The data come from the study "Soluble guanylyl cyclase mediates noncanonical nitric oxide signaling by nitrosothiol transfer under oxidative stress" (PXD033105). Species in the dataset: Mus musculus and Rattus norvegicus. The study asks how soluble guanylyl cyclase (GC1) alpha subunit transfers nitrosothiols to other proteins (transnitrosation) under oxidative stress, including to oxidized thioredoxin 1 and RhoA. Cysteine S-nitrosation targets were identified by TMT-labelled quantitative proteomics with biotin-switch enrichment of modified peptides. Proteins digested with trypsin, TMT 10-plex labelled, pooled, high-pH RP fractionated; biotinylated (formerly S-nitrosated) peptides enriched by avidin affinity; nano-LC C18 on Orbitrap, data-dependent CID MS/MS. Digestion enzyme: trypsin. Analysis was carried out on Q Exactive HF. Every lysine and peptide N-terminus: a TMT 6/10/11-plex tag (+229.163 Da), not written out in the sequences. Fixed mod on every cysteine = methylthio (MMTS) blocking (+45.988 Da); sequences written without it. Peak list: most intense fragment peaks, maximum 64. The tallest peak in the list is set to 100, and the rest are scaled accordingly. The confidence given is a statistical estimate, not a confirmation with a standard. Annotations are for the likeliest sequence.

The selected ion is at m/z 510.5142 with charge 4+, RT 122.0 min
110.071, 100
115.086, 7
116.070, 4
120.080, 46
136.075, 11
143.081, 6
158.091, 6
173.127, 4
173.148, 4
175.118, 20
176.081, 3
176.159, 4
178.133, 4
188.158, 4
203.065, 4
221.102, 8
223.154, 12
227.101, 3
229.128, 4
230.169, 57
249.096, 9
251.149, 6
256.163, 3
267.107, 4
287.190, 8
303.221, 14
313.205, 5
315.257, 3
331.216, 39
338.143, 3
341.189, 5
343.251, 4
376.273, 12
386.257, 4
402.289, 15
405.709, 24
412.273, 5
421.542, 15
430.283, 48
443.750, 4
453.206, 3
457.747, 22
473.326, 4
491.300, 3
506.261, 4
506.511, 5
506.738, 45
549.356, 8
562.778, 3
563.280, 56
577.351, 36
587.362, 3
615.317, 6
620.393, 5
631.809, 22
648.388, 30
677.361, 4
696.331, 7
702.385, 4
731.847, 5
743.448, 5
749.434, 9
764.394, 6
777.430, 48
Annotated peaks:
- y1, 175.118
- y3^2+, 341.189
- y4^2+, 405.709
- y6^2+, 506.738
- y7^2+, 563.280
- y8^2+, 631.809
- y8^3+, 421.542
- y9^2+, 696.331
- y10^2+, 731.847
- b1, 331.216
- b2, 430.283
- b3, 577.351
- b4, 648.388
- b5, 777.430
- b6^2+, 457.747
- b9^2+, 615.317
- y1-NH3, 158.091
- b2-H2O, 412.273
- a1, 303.221
- a2, 402.289
- a3, 549.356
- a4, 620.393
- a5, 749.434
- p-NH3^4+, 506.261
- internal-SD, 203.065
- internal-HI-CO, 223.154
- internal-EH-H2O, 249.096
- internal-HI, 251.149
- internal-EH, 267.107
- internal-AEH, 338.143
- internal-HISD, 453.206
- imm(H), 110.071
- imm(F), 120.080
- cleaved tag, 230.169
- p-NH3^4+ 13C, 506.511
Top candidate: TVFAEHISDECKR
Conf.: 99%
Formula: C82[13C]8H145N21[15N]2O26S2
Bond coverage: 10 of 12
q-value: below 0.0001
Residues the ladder does not order: S8-D9, C11-K12